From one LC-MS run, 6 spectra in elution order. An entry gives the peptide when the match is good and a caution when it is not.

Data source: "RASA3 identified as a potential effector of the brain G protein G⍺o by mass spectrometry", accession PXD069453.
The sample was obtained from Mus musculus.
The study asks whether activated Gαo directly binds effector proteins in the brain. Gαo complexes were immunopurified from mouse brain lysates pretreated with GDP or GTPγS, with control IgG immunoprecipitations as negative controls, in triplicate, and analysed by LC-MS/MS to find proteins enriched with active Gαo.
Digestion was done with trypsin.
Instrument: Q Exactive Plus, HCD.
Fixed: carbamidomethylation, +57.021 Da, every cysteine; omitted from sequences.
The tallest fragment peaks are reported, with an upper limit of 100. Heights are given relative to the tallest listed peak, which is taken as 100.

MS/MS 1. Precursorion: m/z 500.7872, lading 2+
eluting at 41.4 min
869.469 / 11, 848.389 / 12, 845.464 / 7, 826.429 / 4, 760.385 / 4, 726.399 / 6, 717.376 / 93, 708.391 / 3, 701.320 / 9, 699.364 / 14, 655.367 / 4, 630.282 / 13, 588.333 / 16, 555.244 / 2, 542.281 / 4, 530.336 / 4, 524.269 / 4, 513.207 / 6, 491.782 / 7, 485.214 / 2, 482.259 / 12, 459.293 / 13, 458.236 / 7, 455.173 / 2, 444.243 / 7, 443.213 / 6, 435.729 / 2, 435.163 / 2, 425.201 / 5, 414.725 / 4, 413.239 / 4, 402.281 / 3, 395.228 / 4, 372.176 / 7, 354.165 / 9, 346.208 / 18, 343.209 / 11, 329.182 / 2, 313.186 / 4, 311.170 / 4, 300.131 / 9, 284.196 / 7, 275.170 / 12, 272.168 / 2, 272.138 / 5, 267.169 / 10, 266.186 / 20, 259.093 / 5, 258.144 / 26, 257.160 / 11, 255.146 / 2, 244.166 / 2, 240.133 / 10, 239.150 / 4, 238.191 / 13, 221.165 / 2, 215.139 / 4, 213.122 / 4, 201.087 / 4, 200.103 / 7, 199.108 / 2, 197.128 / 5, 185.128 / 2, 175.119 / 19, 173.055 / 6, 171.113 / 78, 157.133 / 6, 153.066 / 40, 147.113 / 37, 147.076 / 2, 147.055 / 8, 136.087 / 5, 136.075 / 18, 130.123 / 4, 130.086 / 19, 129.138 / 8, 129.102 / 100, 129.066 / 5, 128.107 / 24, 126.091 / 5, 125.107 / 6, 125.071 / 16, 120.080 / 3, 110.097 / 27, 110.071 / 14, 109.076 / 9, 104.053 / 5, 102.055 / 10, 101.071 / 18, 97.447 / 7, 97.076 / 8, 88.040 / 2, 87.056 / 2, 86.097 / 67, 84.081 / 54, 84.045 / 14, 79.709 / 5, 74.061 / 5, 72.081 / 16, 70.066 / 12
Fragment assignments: y1 +K at 147.113; y2 +Q at 275.170; y3 +A at 346.208; y4 +L at 459.293; y5 +E at 588.333; y6 +E at 717.376; y7 +K at 845.464; b2 +(+42.01)-LK at 284.196; b3 +E at 413.239; b4 +E at 542.281; b5 +L at 655.367; b6 +A at 726.399; y1-H2O at 129.102; y1-NH3 at 130.086; y2-H2O at 257.160; y2-NH3 at 258.144; y3-NH3 at 329.182; y6-H2O at 699.364; y7-NH3++ at 414.725; b2-H2O at 266.186; b2-NH3 at 267.169; b3-H2O at 395.228; b4-H2O at 524.269; b6-H2O at 708.391; a1 at 128.107; parent-H2O++ at 491.782; int. LAQ at 313.186; int. EEL-H2O at 354.165; int. EEL at 372.176; int. EELA at 443.213; imm(E-H2O) at 84.045; imm(K-NH3) at 84.081; imm(L/I) at 86.097; imm(Q) at 101.071; imm(E) at 102.055
Match: (+42.01)-LKEELAQK
Reliability: 0.85
Runners-up: something else (prob. 0.15)
Cleavages seen: 7 of 7 | Species: Mus musculus

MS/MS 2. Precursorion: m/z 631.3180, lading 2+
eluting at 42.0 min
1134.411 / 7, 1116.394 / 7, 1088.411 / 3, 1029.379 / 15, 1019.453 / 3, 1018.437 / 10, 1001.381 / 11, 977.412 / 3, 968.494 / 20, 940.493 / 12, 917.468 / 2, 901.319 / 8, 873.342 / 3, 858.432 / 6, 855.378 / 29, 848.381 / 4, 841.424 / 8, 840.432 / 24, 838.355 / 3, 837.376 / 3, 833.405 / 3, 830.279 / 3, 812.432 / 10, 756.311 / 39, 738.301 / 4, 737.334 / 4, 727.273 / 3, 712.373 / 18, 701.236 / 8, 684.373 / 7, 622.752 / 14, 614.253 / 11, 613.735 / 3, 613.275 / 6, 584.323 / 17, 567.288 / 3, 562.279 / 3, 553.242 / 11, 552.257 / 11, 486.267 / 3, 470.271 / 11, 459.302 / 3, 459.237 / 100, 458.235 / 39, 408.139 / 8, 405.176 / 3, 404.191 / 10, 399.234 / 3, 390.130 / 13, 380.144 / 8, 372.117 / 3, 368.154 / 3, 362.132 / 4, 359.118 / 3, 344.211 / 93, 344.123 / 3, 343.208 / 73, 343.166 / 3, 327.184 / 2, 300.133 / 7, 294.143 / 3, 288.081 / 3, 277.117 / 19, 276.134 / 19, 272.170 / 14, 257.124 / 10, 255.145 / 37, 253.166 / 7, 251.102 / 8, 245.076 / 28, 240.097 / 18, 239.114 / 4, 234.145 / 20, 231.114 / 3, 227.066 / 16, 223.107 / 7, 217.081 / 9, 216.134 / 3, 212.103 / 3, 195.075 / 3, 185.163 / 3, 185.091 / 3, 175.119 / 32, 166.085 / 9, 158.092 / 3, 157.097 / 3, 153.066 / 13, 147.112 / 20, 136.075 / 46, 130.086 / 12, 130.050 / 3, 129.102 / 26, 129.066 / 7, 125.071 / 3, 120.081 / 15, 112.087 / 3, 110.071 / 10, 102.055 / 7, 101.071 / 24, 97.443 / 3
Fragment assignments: y1 +F at 166.085; y2 +Q at 294.143; b3 +LRE at 399.234; b4 +A at 470.271; b5 +N at 584.323; b6 +Q at 712.373; b7 +Q at 840.432; b8 +Q at 968.494; y2-H2O at 276.134; y2-NH3 at 277.117; y3-H2O at 404.191; y3-NH3 at 405.176; b2-NH3 at 253.166; b5-NH3 at 567.288; a6 at 684.373; a7 at 812.432; a8 at 940.493; imm(Q) at 101.071; imm(E) at 102.055; imm(R-NH3) at 112.087; imm(F) at 120.081
Match: LREANQQQQF
Reliability: 0.90
Cleavages seen: 7 of 9 | Species: Mus musculus | Termini: one end was not made by the enzyme

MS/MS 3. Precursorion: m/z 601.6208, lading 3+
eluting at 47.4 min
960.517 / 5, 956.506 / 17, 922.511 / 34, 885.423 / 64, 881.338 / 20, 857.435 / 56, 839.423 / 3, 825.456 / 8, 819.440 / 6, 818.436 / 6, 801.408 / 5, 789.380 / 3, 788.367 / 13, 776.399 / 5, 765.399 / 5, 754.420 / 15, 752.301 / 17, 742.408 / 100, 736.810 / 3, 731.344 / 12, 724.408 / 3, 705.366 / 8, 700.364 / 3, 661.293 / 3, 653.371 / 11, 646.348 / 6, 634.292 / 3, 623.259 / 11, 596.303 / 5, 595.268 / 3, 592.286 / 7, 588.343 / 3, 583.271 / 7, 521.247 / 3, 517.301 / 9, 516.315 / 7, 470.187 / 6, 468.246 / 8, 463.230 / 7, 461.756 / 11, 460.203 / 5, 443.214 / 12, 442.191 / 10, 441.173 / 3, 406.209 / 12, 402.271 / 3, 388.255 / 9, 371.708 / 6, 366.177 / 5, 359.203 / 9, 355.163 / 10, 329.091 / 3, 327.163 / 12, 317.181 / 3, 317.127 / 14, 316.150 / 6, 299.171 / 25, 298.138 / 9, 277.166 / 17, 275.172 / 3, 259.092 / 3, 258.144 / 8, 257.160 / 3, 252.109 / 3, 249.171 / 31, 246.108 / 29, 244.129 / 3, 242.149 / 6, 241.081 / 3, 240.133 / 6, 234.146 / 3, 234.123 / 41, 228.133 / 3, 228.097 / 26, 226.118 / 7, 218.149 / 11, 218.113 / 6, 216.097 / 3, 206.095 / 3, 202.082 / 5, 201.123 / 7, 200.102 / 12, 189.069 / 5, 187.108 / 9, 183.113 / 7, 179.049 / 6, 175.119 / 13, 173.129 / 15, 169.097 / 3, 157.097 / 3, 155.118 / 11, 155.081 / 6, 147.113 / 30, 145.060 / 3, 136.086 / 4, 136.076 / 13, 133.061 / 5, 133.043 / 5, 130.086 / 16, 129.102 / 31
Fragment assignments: y1 +K at 147.113; y2 +A at 218.149; y4 +AL at 402.271; y5 +N at 516.315; y6 +H at 653.371; y7 +T at 754.420; y8 +A at 825.456; y9 +P at 922.511; y9++ at 461.756; b2 +(+26.02)-IH at 277.166; b3 +E at 406.209; b4 +G at 463.230; b5 +C at 623.259; b6 +E at 752.301; b7 +E at 881.338; b7++ at 441.173; b13++ at 736.810; y1-H2O at 129.102; y1-NH3 at 130.086; y2-NH3 at 201.123; a2 at 249.171; a5 at 595.268; int. EPA at 298.138; int. NAL at 299.171; int. PATHN at 521.247; int. PATHNA at 592.286; imm(C(cam)) at 133.043
Match: (+26.02)-IHEGCEEPATHNALAK
Reliability: 0.85
Runners-up: something else (prob. 0.15)
Cleavages seen: 14 of 15

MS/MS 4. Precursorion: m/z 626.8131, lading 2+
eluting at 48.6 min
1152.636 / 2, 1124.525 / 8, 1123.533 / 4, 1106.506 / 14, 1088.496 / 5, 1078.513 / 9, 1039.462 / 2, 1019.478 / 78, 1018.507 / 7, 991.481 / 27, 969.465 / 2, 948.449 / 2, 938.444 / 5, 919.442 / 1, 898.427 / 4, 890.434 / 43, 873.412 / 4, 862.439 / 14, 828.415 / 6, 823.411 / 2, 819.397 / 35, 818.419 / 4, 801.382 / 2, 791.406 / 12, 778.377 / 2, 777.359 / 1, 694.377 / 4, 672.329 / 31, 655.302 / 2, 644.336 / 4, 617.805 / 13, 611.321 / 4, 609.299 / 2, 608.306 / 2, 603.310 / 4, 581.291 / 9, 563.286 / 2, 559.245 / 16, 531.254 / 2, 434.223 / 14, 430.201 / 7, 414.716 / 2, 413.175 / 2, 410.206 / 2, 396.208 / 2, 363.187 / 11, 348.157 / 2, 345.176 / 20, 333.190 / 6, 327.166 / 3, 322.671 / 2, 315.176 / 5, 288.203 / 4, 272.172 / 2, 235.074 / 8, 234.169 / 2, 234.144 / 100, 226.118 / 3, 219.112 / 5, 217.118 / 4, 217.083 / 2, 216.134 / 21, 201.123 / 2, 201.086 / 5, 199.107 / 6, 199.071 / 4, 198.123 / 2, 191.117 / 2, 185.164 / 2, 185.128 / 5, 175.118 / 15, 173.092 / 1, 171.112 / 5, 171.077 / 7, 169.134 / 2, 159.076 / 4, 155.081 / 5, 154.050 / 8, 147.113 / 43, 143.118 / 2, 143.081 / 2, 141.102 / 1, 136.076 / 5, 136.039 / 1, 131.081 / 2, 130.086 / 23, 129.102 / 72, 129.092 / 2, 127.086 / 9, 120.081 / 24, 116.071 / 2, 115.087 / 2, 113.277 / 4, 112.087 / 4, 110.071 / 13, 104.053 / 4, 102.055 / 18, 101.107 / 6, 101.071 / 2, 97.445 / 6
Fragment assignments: y1 +K at 147.113; y2 +S at 234.144; y3 +T(+27.99) at 363.187; y4 +A at 434.223; y5 +F at 581.291; y6 +I at 694.377; y7 +E at 823.411; y8 +D at 938.444; b2 +AS at 159.076; b3 +R at 315.176; b4 +D at 430.201; b5 +E at 559.245; b6 +I at 672.329; b7 +F at 819.397; b7++ at 410.206; b8 +A at 890.434; b9 +T(+27.99) at 1019.478; b10 +S at 1106.506; y1-H2O at 129.102; y1-NH3 at 130.086; y2-H2O at 216.134; y2-NH3 at 217.118; y3-H2O at 345.176; y5-H2O at 563.286; b4-NH3 at 413.175; b6-NH3 at 655.302; b7-H2O at 801.382; b8-NH3 at 873.412; b10-H2O at 1088.496; a2 at 131.081; a5 at 531.254; a6 at 644.336; a7 at 791.406; a8 at 862.439; a9 at 991.481; a10 at 1078.513; parent-H2O++ at 617.805; int. AT(+27.99)-CO at 173.092; int. FA-CO at 191.117; int. T(+27.99)S-H2O at 199.071; int. AT(+27.99) at 201.086; int. T(+27.99)S at 217.083; int. FA at 219.112; int. FAT(+27.99) at 348.157; imm(K) at 101.107; imm(E) at 102.055; imm(R-NH3) at 112.087; imm(F) at 120.081
Match: ASRDEIFAT(+27.99)SK
Reliability: 0.90
Cleavages seen: 9 of 10 | Species: Mus musculus

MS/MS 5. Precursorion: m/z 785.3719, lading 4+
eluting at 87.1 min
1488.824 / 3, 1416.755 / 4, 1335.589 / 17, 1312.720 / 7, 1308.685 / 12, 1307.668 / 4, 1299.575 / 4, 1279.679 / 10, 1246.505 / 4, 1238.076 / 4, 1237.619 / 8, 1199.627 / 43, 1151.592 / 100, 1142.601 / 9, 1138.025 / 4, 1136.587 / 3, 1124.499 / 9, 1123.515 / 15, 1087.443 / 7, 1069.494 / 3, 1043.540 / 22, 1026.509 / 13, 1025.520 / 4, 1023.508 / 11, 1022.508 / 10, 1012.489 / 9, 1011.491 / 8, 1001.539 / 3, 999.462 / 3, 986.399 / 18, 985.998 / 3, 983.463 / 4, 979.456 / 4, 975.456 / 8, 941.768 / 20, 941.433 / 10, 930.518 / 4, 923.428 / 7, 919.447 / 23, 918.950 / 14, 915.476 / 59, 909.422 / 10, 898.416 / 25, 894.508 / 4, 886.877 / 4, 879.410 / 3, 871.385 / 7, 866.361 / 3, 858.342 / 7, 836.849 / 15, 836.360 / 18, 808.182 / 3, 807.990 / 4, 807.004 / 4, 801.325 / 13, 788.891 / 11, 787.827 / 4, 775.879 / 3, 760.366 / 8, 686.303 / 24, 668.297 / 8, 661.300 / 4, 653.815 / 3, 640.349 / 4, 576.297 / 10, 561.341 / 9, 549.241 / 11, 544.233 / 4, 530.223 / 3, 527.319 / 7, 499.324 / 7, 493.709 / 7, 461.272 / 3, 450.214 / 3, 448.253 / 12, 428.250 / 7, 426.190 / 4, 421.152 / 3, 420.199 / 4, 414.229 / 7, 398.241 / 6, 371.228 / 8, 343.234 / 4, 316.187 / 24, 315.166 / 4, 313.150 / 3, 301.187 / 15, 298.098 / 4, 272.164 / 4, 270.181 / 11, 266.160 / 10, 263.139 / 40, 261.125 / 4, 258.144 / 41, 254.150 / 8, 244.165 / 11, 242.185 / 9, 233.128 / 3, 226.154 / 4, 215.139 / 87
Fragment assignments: y2 +PK at 244.165; y3 +G at 301.187; y4 +F at 448.253; y5 +L at 561.341; y8 +YGI at 894.508; y10 +PC at 1151.592; y10++ at 576.297; y11 +K at 1279.679; y11++ at 640.349; y12 +H at 1416.755; y13++ +C at 788.891; y15++ +PY at 918.950; y16++ +Q(+0.98) at 983.463; y18++ +DG at 1069.494; y19++ +H at 1138.025; y21++ +AE at 1238.076; y22+++ +H at 871.385; y24+++ +GG at 909.422; y25+++ +P at 941.768; y26+++ +T at 975.456; b2 +TL at 215.139; b3 +T at 316.187; y2-H2O at 226.154; int. TPGG at 313.150; int. PGGHA at 420.199; int. PYC at 421.152; int. CHK at 426.190; int. PGGHAE at 549.241; int. PYCHK at 686.303; y15++ isotope at 919.447
Match: TLTPGGHAEHDGQ(+0.98)PYCHKPCYGILFGPK
Reliability: 0.45
Runners-up: TLTPGGHAEHDGQPYCHKPCYGILFGPK via the M+1 peak (prob. 0.45)
Species: Mus musculus

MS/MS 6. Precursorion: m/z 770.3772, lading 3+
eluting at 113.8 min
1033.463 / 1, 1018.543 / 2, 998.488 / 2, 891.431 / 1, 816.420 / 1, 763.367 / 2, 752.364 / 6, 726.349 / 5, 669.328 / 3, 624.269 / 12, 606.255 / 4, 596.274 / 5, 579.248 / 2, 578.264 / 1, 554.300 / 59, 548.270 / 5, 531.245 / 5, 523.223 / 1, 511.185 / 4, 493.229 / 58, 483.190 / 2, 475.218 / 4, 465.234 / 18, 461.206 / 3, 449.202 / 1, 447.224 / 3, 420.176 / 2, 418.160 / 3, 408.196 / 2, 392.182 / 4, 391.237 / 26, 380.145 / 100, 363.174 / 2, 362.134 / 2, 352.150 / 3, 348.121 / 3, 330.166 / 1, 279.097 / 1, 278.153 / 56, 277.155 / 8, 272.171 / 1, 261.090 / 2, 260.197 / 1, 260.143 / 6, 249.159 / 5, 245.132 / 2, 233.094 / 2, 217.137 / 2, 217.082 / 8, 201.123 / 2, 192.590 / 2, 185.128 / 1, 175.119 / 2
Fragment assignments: y2 +LK at 260.197; y9 at 1018.543; y14++ at 816.420; b2 +ME at 261.090; b9 at 1033.463; a2 at 233.094; a3 at 348.121
Match: MEDTAKDLQ(+0.98)QQSEQLDSVLK via the M+2 peak
Reliability: 0.20
Runners-up: MEDTAKDLQQQSEQLDSVLK via the M+3 peak (prob. 0.15); LSEWAHYSSEGTGSQLATKTR (prob. 0.05); something else (prob. 0.60)